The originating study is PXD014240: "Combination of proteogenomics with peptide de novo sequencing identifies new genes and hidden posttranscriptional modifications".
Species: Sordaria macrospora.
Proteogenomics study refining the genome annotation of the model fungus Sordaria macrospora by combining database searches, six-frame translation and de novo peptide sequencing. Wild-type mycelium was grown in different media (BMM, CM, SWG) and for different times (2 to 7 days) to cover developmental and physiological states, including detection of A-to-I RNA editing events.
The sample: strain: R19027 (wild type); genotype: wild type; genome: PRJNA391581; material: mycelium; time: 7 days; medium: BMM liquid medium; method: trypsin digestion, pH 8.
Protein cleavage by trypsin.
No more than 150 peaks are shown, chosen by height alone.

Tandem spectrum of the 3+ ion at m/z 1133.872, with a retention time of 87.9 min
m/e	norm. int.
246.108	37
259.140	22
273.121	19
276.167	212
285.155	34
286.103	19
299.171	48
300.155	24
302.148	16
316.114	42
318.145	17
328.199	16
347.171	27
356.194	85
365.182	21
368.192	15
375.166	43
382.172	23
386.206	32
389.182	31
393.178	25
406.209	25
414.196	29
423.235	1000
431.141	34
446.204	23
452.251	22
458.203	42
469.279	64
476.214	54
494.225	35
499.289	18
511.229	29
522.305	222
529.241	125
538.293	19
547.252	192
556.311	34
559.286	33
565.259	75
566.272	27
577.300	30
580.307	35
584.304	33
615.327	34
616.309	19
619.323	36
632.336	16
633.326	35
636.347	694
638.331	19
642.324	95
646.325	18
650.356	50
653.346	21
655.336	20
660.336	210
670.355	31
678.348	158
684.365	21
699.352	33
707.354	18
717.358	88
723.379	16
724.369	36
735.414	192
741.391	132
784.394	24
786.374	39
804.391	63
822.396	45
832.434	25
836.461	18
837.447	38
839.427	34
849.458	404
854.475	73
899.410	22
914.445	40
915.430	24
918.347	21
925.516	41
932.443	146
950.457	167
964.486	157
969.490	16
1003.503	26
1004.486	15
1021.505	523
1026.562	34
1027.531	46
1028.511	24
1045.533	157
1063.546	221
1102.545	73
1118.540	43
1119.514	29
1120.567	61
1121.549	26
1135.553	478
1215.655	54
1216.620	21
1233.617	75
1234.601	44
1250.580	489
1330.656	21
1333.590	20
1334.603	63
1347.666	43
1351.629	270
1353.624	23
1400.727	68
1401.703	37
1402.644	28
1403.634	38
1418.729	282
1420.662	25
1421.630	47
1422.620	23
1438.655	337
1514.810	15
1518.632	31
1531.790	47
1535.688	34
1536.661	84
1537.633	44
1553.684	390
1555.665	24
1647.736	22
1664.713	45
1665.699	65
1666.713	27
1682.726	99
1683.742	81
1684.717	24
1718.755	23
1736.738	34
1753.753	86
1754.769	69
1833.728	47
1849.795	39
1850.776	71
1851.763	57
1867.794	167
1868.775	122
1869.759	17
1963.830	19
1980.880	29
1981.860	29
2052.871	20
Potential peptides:
- TGSFTALGSQIGLNAIDAEDSTDNGDNVNVFTR - secure, 99%
PTMs: none
Elemental formula: C142H223N41O56
Bonds covered: 25 of 32
Organism: Sordaria macrospora
Cleavage: one end was not made by the enzyme
Peak labels: 276.167 y2, 423.235 y3, 522.305 y4, 636.347 y5, 735.414 y6, 849.458 y7, 964.486 y8, 1021.505 y9, 1135.553 y10, 1250.580 y11, 1351.629 y12, 1438.655 y13, 1553.684 y14, 1682.726 y15, 1753.753 y16, 246.108 b3, 393.178 b4, 494.225 b5, 565.259 b6, 678.348 b7, 822.396 b9, 950.457 b10, 1063.546 b11, 1120.567 b12, 1418.729 b15, 259.140 y2-NH3, 406.209 y3-NH3, 619.323 y5-NH3, 832.434 y7-NH3, 1003.503 y9-H2O, 1004.486 y9-NH3, 1334.603 y12-NH3, 1421.630 y13-NH3, 1535.688 y14-H2O, 1536.661 y14-NH3, 1664.713 y15-H2O, 1665.699 y15-NH3, 1736.738 y16-NH3, 1850.776 y17-H2O, 375.166 b4-H2O, 476.214 b5-H2O, 547.252 b6-H2O, 660.336 b7-H2O, 717.358 b8-H2O, 804.391 b9-H2O, 932.443 b10-H2O, 1045.533 b11-H2O, 1102.545 b12-H2O, 1216.620 b13-NH3, 1330.656 b14-NH3, 1400.727 b15-H2O, 1401.703 b15-NH3, 365.182 a4, 650.356 a7, 273.121 internal GSQ, 285.155 internal GLN, 299.171 internal QIG, 300.155 internal AID, 316.114 internal DAE, 356.194 internal GLNA, 386.206 internal LGSQ, 414.196 internal NAID, 431.141 internal DAED, 1666.713 y15-NH3 isotope, 1683.742 y15 isotope, 1754.769 y16 isotope